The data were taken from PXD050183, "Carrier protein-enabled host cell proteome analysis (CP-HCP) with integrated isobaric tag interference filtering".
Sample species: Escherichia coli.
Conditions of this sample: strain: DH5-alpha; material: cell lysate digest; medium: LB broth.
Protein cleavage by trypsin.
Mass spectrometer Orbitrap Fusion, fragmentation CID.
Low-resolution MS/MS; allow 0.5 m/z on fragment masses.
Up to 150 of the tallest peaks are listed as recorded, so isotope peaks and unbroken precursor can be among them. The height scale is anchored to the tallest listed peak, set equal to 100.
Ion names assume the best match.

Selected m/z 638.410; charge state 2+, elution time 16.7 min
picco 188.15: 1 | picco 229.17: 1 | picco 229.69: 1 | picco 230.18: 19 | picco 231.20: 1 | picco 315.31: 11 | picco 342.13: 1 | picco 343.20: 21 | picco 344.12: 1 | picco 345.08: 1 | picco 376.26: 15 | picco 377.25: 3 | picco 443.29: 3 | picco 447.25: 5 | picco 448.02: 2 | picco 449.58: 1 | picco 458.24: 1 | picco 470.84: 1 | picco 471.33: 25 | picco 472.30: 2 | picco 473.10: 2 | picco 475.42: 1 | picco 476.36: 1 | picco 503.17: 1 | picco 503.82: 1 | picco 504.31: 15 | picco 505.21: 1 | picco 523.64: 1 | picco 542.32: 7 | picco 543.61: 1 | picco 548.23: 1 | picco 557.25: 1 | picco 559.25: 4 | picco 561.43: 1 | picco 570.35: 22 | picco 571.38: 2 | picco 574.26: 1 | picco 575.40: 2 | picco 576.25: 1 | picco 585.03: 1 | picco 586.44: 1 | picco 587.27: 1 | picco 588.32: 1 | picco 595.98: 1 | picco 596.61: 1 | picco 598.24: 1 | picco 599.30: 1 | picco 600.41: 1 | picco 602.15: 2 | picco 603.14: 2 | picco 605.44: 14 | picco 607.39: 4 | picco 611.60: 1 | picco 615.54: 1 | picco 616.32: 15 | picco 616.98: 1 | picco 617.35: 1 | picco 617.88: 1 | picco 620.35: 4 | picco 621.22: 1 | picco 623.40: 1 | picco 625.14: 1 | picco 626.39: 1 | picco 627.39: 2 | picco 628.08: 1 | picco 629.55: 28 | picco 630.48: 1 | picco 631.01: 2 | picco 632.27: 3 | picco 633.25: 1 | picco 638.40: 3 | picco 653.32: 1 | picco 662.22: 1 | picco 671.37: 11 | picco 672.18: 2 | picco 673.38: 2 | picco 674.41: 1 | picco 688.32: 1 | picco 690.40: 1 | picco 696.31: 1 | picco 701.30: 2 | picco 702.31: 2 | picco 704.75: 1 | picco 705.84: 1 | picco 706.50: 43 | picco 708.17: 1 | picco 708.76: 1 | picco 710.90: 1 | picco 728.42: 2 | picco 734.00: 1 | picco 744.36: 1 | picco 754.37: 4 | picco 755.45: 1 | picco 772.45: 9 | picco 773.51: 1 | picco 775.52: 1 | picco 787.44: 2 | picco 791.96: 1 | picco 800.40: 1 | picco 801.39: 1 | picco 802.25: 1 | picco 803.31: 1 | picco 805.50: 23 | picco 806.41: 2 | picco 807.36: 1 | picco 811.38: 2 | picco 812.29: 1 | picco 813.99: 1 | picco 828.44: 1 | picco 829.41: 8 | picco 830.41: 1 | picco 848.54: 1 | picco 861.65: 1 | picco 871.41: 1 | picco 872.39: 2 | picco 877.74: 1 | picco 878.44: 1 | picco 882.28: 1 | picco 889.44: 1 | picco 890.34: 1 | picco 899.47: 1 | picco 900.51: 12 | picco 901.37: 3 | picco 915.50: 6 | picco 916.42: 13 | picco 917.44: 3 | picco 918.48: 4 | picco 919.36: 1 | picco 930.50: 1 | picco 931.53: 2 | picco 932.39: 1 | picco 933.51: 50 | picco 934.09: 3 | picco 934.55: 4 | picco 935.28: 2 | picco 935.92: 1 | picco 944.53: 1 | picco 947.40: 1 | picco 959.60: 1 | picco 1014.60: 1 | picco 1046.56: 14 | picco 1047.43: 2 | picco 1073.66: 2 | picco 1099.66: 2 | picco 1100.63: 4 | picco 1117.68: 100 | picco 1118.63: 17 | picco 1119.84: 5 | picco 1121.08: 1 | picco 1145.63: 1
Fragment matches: y1 at 376.26 | y2 at 447.25 | y3 at 504.31 | y4 at 605.44 | y5 at 706.50 | y6 at 805.50 | y7 at 933.51 | b1 at 343.20 | b2 at 471.33 | b3 at 570.35 | b4 at 671.37 | b5 at 772.45 | b6 at 829.41 | b7 at 900.51 | y7-H2O at 915.50 | y7-NH3 at 916.42 | b5-H2O at 754.37 | a1 at 315.31 | a2 at 443.29 | a3 at 542.32 | precursor-H2O²⁺ at 629.55 | y1+i at 377.25 | b2+i at 472.30 | y3+i at 505.21 | b3+i at 571.38 | b4+i at 672.18 | b5+i at 773.51 | y6+i at 806.41 | b6+i at 830.41 | b7+i at 901.37 | y7-NH3+i at 917.44
Shortlist:
* (tmt)-IQVTTGAK(tmt) [near certain, 99%]
Modifications: a TMT 6/10/11-plex tag on the N-terminus and a TMT 6/10/11-plex tag on K8 | Formula: C51[13C]8H104N12[15N]2O16 | Bond coverage: 7 of 7 | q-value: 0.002 | Organism: Escherichia coli